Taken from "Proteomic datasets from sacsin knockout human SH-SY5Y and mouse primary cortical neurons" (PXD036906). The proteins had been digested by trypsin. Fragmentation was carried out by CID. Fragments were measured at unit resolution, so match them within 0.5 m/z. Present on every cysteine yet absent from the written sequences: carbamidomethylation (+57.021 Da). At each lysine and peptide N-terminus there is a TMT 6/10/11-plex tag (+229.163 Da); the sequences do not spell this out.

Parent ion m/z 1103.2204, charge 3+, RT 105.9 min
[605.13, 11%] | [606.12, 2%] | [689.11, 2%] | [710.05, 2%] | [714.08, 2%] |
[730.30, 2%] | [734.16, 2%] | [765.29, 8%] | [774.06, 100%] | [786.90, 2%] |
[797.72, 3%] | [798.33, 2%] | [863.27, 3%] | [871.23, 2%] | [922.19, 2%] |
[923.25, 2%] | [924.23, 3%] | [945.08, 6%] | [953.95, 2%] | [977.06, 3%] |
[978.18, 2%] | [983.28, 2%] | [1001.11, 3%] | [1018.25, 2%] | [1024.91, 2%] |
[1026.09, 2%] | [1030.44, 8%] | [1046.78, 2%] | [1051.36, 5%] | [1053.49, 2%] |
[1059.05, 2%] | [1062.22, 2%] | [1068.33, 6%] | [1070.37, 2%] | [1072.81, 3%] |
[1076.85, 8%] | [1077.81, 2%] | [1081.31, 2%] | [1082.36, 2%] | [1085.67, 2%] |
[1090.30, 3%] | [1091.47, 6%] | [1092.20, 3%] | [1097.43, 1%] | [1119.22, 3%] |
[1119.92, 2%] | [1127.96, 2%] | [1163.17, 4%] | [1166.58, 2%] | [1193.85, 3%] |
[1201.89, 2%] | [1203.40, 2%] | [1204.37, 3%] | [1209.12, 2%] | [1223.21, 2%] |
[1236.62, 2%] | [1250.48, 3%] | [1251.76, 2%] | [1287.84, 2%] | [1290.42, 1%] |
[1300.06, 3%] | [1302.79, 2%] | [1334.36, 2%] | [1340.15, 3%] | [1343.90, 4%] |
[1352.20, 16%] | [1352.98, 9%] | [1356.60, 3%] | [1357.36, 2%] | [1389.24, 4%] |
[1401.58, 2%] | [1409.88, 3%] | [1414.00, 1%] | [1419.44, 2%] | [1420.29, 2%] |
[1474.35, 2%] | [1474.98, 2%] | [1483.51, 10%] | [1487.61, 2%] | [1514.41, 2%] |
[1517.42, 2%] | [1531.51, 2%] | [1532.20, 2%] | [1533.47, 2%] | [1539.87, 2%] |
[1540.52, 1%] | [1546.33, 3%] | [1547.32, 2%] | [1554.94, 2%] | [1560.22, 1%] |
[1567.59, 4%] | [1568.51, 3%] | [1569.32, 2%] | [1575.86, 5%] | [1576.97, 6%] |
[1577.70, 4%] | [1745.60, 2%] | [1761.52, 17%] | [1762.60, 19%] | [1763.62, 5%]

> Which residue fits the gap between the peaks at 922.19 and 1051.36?
Observed 129.17, residue mass 129.04, matched to glutamate (E).

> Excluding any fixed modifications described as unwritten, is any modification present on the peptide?
No, none.

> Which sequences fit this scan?
IFDEENILSELNDPLREEIVNFNCR
P(correct): 99%

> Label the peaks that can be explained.
b3 = 605.13 | b3 13C = 606.12 | y12-NH3^2+ or y12-H2O^2+ = 765.29 | y12^2+ = 774.06 | b5 = 863.27 | y7 = 922.19 | y15^2+ = 945.08 | y8 = 1051.36 | b7 = 1090.30 | y22^2+ = 1352.20 | b21^2+ = 1356.60 | y24^2+ = 1483.51 | b13 = 1761.52 | b13 13C = 1762.60

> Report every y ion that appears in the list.
y7, y8, y12, y15, y22 and y24.

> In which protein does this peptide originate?
Potassium/sodium hyperpolarization-activated cyclic nucleotide-gated channel 1 (Hcn1, O88704), residues 432 to 456.

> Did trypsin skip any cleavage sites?
1, C-terminal to R16.